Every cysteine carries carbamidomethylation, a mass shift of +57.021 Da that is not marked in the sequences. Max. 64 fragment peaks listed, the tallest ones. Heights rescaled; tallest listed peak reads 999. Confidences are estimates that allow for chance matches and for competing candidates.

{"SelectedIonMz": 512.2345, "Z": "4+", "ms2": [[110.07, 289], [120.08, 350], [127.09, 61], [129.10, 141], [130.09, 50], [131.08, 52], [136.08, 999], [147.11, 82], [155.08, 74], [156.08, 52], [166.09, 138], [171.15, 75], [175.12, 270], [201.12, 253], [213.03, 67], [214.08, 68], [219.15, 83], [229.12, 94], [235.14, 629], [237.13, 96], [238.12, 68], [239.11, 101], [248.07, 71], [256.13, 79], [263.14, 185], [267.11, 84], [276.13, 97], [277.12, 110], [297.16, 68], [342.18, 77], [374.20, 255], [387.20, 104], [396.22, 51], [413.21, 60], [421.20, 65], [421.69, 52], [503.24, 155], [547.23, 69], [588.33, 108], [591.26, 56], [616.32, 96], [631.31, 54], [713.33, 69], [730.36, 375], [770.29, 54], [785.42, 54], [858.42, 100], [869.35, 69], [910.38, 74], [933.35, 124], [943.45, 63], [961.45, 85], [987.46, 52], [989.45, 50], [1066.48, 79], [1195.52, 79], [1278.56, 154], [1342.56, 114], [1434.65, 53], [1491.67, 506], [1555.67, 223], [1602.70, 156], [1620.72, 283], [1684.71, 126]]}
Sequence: YVVEGGVM(ox)ERPEHCPDR, probability 99%
Theoretical neutral mass: 2044.9095 Da
Precursor error: -0.3 ppm
Share of listed intensity explained: 47%
Backbone bonds with an ion: 10 of 16
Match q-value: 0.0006
Neutral mass: 2044.909 Da
Interpreted peaks: y1 175.12, y3 387.20, y4 547.23, y7 910.38, y8 1066.48, y9 1195.52, y10 1342.56, y13 1555.67, y14 1684.71, b2 263.14, y10-CH4SO 1278.56, y12-CH4SO 1434.65, y13-CH4SO 1491.67, y14-CH4SO 1620.72, a2 235.14, H immonium 110.07, Y immonium 136.08

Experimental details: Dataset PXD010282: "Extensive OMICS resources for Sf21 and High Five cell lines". The study covers Spodoptera frugiperda and Trichoplusia ni. Enzyme: trypsin. Charge deconvolution was applied to those fragments whose charge was readable.